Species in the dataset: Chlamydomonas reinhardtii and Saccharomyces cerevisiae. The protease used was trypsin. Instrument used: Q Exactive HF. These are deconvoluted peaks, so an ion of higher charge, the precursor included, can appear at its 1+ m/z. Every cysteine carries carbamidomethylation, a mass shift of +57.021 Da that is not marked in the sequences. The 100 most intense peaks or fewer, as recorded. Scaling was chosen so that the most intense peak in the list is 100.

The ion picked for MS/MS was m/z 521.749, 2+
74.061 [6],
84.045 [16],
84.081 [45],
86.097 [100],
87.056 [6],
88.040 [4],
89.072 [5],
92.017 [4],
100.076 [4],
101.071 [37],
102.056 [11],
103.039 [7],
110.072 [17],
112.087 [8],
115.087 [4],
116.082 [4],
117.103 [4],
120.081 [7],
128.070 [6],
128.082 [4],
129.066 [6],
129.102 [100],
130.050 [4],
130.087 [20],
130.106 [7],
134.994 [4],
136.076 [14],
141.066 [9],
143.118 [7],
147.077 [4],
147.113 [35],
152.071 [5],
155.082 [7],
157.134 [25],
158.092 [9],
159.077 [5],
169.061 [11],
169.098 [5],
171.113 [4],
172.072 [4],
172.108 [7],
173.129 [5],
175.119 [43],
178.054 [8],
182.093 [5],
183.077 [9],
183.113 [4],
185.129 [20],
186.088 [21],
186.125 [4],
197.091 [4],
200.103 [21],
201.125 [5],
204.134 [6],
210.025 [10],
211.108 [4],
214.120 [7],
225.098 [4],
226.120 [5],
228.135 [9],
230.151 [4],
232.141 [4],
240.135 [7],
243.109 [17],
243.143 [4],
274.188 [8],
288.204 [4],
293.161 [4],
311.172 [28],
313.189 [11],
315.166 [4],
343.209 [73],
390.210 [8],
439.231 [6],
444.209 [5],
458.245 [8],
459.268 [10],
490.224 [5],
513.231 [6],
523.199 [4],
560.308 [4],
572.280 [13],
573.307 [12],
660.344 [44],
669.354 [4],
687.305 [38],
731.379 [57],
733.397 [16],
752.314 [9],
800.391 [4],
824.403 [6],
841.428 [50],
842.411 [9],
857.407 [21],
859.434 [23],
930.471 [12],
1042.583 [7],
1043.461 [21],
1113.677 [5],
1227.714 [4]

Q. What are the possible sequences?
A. ANGLDNDPAR
Confidence: 99%
Next best: n/a

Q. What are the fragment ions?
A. L/I immonium 86.097, N immonium 87.056, D immonium 88.040, R-NH3 immonium 112.087, a2 158.092, b2-NH3 169.061, y1 175.119, b2 186.088, b3-H2O 225.098, b3 243.109, y3 343.209, y5 572.280, y6 687.305, y7 800.391, y8 857.407